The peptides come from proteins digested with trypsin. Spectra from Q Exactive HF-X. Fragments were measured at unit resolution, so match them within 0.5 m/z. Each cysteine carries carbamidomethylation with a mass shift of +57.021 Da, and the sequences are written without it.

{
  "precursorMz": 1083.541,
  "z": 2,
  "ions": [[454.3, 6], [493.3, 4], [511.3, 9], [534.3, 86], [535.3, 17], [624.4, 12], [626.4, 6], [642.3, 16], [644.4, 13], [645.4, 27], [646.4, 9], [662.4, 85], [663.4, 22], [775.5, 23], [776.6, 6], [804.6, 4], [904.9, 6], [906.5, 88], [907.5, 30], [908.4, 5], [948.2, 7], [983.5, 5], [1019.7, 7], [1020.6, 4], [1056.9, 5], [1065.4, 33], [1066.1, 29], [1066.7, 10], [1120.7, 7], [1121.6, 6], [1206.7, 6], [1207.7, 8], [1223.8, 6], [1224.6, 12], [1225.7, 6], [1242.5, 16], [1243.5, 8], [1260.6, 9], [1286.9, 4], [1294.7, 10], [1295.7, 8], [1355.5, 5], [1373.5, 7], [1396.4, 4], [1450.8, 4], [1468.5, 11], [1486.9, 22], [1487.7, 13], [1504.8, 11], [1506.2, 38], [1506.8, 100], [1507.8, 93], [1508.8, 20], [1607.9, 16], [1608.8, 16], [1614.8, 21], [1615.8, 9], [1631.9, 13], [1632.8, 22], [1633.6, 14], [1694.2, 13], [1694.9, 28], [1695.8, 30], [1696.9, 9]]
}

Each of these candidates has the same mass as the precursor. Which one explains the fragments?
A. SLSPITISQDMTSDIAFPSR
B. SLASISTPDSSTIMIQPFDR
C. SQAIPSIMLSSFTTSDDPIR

B = SLASISTPDSSTIMIQPFDR.

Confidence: 0.99
Annotated peaks:
mz,ion
454.3,b5-H2O
534.3,y4
535.3,y4 13C
642.3,b7-H2O
644.4,y5-H2O
645.4,y5-NH3
646.4,y5-NH3 13C
662.4,y5
663.4,y5 13C
775.5,y6
776.6,y6 13C
804.6,y14++
906.5,y7
907.5,y7 13C
948.2,y17++
983.5,y18++
1019.7,y8
1020.6,y8 13C
1120.7,y9
1121.6,y9 13C
1207.7,y10
1260.6,b13
1294.7,y11
1295.7,y11 13C
1486.9,b15-H2O
1487.7,b15-H2O 13C
1504.8,b15
1506.8,y13
1507.8,y13 13C
1607.9,y14
1608.8,y14 13C
1614.8,b16-H2O
1632.8,b16
1633.6,b16 13C
1694.9,y15
1695.8,y15 13C